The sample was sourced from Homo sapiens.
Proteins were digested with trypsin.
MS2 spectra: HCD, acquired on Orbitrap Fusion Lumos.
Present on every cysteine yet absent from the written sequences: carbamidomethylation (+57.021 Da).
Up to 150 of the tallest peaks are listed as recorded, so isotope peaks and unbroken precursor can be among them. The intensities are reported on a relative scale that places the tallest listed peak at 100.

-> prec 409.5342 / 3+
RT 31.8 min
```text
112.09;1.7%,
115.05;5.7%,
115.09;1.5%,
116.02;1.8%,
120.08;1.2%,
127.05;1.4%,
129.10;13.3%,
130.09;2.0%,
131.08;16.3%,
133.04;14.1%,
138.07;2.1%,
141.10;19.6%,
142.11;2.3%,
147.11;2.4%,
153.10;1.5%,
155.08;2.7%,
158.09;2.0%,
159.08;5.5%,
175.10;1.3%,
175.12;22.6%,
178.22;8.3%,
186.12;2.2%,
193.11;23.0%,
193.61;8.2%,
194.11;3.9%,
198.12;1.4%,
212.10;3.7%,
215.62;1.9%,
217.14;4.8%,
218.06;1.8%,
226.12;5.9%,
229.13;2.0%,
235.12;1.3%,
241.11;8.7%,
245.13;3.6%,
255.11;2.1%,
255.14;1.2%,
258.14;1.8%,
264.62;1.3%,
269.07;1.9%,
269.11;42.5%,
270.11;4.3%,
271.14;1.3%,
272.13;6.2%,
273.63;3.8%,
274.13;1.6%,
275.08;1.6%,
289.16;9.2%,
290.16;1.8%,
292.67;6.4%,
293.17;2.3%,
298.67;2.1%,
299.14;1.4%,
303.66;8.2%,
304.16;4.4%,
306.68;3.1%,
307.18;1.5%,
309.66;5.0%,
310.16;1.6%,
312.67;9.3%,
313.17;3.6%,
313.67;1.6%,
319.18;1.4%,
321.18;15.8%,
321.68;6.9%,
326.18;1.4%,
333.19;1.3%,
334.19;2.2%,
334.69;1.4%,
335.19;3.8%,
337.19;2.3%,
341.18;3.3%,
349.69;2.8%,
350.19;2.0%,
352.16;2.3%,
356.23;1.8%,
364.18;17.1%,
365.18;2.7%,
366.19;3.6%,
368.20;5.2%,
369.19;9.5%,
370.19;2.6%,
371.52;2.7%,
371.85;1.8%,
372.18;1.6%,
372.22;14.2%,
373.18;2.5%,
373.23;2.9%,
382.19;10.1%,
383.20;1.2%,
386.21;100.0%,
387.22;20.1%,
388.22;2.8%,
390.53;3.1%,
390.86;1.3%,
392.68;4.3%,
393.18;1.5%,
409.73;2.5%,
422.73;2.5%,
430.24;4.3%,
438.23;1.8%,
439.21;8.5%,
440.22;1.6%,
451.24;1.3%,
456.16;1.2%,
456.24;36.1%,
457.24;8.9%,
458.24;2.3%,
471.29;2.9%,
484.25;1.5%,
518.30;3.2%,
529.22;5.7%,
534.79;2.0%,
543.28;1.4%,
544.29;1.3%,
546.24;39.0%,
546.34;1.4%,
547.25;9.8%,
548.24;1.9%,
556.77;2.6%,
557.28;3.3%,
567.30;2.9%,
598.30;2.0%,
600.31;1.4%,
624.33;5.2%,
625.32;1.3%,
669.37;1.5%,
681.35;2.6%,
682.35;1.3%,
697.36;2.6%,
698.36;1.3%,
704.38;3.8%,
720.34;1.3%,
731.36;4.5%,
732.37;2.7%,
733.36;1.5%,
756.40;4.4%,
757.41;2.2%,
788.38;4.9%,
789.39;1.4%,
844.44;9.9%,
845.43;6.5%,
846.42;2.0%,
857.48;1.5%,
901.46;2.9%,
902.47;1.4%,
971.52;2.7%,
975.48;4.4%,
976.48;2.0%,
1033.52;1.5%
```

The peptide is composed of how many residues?
Its length is 9 residues.

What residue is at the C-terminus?
R, that is, arginine.

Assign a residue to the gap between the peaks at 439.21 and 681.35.
The peaks are 242.14 apart, matching lysine (K) with a diglycine remnant of ubiquitin with residue mass 242.14.

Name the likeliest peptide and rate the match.
HMLGK[GG]CPNR (99%)

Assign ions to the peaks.
175.12 (y1 +R) | 289.16 (y2 +N) | 386.21 (y3 +P) | 546.24 (y4 +C) | 273.63 (y4^2) | 788.38 (y5 +K[GG]) | 269.11 (b2 +HM) | 382.19 (b3 +L) | 439.21 (b4 +G) | 681.35 (b5 +K[GG]) | 341.18 (b5^2) | 158.09 (y1-NH3) | 272.13 (y2-NH3) | 368.20 (y3-H2O) | 369.19 (y3-NH3) | 529.22 (y4-NH3) | 364.18 (b3-H2O) | 241.11 (a2) | 212.10 (int. PN) | 217.14 (int. ML-CO) | 245.13 (int. ML) | 544.29 (int. MLGK[GG]) | 112.09 (Imm-R-NH3) | 133.04 (Imm-C(cam)) | 270.11 (b2 isotope) | 274.13 (y4^2 isotope) | 290.16 (y2 isotope) | 365.18 (b3-H2O isotope) | 370.19 (y3-NH3 isotope) | 383.20 (b3 isotope) | 387.22 (y3 isotope) | 388.22 (y3 2nd isotope) | 547.25 (y4 isotope) | 682.35 (b5 isotope) | 789.39 (y5 isotope)

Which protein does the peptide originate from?
Zinc finger CCCH-type antiviral protein 1-like (ZC3HAV1L, Q96H79), residues 111 to 119.

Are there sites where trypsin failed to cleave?
No missed cleavages.